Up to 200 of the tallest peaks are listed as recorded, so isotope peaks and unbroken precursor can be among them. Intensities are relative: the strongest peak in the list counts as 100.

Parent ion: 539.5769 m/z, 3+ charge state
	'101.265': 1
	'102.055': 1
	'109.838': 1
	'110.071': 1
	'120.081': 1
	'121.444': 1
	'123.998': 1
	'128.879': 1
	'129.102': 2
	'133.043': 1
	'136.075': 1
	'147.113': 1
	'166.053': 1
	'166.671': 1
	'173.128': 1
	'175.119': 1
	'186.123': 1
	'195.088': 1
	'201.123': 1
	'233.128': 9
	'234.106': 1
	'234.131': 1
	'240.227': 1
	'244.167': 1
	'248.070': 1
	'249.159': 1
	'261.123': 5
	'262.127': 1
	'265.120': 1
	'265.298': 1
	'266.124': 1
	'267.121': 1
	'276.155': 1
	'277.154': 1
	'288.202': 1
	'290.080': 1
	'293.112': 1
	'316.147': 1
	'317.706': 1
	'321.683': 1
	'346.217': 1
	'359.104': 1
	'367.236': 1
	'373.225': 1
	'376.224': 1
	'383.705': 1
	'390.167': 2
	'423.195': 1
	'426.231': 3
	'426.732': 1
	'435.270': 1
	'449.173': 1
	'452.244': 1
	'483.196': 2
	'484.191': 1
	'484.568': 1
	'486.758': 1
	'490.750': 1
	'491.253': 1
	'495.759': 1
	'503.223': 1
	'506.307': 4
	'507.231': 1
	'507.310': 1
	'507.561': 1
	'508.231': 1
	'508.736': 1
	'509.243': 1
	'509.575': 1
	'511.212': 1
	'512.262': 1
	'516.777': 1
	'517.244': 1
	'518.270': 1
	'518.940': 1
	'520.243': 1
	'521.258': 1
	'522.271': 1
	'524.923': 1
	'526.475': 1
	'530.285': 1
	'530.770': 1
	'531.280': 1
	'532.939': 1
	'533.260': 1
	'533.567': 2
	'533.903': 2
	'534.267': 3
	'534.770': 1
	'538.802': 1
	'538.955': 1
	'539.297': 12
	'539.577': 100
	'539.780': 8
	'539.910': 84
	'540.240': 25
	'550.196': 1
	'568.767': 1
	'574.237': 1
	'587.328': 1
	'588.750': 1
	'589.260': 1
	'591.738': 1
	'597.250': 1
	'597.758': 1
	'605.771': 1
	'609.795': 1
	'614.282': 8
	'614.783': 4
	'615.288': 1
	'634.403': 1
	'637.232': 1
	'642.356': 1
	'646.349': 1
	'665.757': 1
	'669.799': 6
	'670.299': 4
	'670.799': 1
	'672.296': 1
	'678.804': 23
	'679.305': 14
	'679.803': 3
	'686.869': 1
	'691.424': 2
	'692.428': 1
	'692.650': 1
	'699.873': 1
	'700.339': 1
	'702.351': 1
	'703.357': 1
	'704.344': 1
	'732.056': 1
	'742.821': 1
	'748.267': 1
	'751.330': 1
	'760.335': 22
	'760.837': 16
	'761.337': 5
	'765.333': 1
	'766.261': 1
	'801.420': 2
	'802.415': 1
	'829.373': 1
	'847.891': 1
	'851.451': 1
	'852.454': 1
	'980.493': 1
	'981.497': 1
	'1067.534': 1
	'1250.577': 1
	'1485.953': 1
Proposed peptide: PYEC[Carbamidomethyl]SEC[Carbamidomethyl]GKAFIR
Match confidence: firm, 99%
PTMs: carbamidomethylation on C4 and carbamidomethylation on C7
Cleavages seen: 12 of 12
Measured neutral mass: 1615.709 Da
Peak identities: immonium E at 102.06 | immonium F at 120.08 | immonium C(cam) at 133.04 | immonium Y at 136.08 | y1 at 175.12 | internal-GK at 186.12 | a2 at 233.13 | a2 13C at 234.13 | internal-C[Carbamidomethyl]S at 248.07 | b2 at 261.12 | b2 13C at 262.13 | internal-YE-CO at 265.12 | internal-YE-CO 13C at 266.12 | y2 at 288.20 | internal-EC[Carbamidomethyl] at 290.08 | internal-YE at 293.11 | y5^2 at 317.71 | y6^2 at 346.22 | b3 at 390.17 | y7^2 at 426.23 | y7^2 13C at 426.73 | y3 at 435.27 | y8^2 at 490.75 | y8^2 13C at 491.25 | y4 at 506.31 | y4 13C at 507.31 | parent-NH3^3 at 533.90 | y9^2 at 534.27 | y9^2 13C at 534.77 | parent^3 at 539.58 | parent^3 13C at 539.91 | parent^3 13C2 at 540.24 | b4 at 550.20 | y10-NH3^2 at 605.77 | y10^2 at 614.28 | y10^2 13C at 614.78 | y10^2 13C2 at 615.29 | y5 at 634.40 | b5 at 637.23 | y11-H2O^2 at 669.80 | y11-H2O^2 13C at 670.30 | y11-H2O^2 13C2 at 670.80 | y11^2 at 678.80 | y11^2 13C at 679.31 | y11^2 13C2 at 679.80 | y6 at 691.42 | y6 13C at 692.43 | y12-H2O^2 at 751.33 | y12^2 at 760.34 | y12^2 13C at 760.84 | y12^2 13C2 at 761.34 | y7 at 851.45 | y7 13C at 852.45 | y8 at 980.49 | y8 13C at 981.50 | y9 at 1067.53

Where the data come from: The sample: run type: standard. Method used for fragmentation: HCD. Material: synthetic peptides.